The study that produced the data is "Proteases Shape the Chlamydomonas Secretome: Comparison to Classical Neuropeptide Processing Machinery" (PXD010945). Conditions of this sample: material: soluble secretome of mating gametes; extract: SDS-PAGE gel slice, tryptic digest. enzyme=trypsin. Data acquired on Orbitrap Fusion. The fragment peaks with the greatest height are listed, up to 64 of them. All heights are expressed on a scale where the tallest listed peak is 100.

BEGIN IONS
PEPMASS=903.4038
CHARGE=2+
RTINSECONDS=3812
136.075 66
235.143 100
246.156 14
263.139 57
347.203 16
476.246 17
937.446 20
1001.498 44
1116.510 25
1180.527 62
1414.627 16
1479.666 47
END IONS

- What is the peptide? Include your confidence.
  YVESFDQNTM[+15.9949]VETAR
ID confidence: very strong, 99%

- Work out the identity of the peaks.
  246.16 y2, 347.20 y3, 476.25 y4, 937.45 y8, 1180.53 y10, 1414.63 y12, 263.14 b2, 1001.50 y9-CH4SO, 1479.67 y13-CH4SO, 235.14 a2, 136.08 Y immonium

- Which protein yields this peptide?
  Uncharacterized protein (CHLRE_12g510000v5, A0A2K3D2N5), residues 343 to 357.

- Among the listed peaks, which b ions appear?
  b2.

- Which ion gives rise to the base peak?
  m/z 235.143 is identified as a2, representing the first 2 residues (YV), charge 1+, minus CO.